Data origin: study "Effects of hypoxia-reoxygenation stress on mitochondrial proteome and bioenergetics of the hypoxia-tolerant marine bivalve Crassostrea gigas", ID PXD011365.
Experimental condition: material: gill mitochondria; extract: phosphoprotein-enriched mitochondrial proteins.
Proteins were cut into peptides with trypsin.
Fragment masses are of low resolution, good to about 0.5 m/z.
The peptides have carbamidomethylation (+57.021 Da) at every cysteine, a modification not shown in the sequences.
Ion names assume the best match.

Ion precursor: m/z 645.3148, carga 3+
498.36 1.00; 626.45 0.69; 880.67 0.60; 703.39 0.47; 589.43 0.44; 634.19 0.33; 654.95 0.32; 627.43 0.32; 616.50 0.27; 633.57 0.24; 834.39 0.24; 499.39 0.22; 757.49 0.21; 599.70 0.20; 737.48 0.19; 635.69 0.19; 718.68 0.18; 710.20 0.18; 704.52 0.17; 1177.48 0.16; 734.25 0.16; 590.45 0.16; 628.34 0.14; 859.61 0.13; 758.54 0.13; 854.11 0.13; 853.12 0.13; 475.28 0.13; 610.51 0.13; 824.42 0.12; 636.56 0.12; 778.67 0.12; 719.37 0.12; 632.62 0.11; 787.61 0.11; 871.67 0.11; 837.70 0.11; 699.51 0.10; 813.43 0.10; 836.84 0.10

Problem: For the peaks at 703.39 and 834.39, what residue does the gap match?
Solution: The observed gap, 131.00, agrees with the residue mass of methionine (M), 131.04.

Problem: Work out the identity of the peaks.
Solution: 498.36 (y4), 626.45 (y5 +Q), 757.49 (y6 +M), 616.50 (y10²⁺), 475.28 (b4), 703.39 (b6 +DI), 834.39 (b7 +M), 1177.48 (b10 +DNN), 589.43 (b10²⁺), 654.95 (b11²⁺ +M), 880.67 (b15²⁺), 871.67 (b15-H2O²⁺ or y7), 499.39 (y4 isotope), 627.43 (y5 isotope), 704.52 (b6 isotope), 758.54 (y6 isotope)

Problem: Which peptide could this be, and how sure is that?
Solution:
1. PFVMDIMDNNMQPLIR (almost certain)

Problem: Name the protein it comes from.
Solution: Phospholipid scramblase (A0A8W8LBV4), residues 99 to 114 (shared; other genes: 5).

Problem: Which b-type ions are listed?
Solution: b4, b6, b7, b10, b11 and b15.

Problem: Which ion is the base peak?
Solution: m/z 498.36, ion y4, the last 4 residues (PLIR), charge 1+.

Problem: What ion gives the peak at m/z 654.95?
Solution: That's b11²⁺ at m/z 654.95, in other words the first 11 residues (PFVMDIMDNNM), charge 2+.